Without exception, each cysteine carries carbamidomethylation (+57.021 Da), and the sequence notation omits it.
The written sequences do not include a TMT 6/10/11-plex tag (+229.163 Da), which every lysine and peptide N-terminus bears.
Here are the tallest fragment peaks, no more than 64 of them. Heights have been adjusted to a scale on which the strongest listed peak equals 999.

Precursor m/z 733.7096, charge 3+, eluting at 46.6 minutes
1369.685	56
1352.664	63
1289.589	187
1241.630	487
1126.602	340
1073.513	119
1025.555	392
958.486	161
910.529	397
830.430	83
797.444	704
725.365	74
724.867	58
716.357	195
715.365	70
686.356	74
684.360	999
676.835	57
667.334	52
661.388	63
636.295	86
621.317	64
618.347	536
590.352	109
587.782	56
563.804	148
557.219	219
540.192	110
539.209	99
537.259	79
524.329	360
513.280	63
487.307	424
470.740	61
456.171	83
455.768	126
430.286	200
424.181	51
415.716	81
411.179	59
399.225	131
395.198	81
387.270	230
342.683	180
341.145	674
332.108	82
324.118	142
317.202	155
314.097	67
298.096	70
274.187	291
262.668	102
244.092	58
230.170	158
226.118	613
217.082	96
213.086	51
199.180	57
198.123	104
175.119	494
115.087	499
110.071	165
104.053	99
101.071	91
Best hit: SLGMDPQDTDLICHLVR
Posterior probability: 99%
Also possible: none close
Modified residues: only the fixed ones
Chemical formula: C90[13C]4H156N25[15N]O30S2
Monoisotopic mass: 2198.1027 Da
Error: +2.0 ppm
Intensity explained: 86%
Bond coverage: 15 of 16
Protein match: HD family phosphohydrolase (DQK91_03820, A0A6P1ZL16)
Precursor neutral mass: 2198.107 Da
Assignments: y5 = 684.360, y6 = 797.444, DPQ internal = 341.145, PQ internal = 226.118, b4 = 618.347, y1 = 175.119, y10 = 1241.630, b3 = 487.307, y7 = 910.529, y8 = 1025.555, y4 = 524.329, y9 = 1126.602, y2 = 274.187, y3 = 387.270, PQDTD internal = 557.219, b2 = 430.286, b10 = 1289.589, y5++ = 342.683, H immonium = 110.071, b7 = 958.486, whole tag = 230.170, b1 = 317.202, y9++ = 563.804, y6++ = 399.225, y7++ = 455.768, b8 = 1073.513, a4 = 590.352, PQ-CO internal = 198.123, y4++ = 262.668, M immonium = 104.053, DT internal = 217.082, Q immonium = 101.071, DPQD internal = 456.171, b6 = 830.430, DTD internal = 332.108, y12-NH3++ = 725.365, b5-H2O = 715.365, CH internal = 298.096, DTD-H2O internal = 314.097, y10++ = 621.317, y8++ = 513.280, y11-NH3 = 1352.664, ICH internal = 411.179, y12-H2O++ = 724.867, QD internal = 244.092, y11-NH3++ = 676.835, y11 = 1369.685, y5-NH3 = 667.334, DP internal = 213.086

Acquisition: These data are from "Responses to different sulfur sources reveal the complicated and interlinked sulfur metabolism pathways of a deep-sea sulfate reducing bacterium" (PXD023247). Sampled organism(s): Oceanidesulfovibrio marinus. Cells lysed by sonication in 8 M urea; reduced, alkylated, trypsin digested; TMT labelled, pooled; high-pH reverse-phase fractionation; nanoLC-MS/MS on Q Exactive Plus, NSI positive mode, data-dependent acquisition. Experimental condition: run type: fraction series; strain: CS1; material: cells. Peptides were generated by digestion with trypsin. Acquisition: HCD on Q Exactive Plus.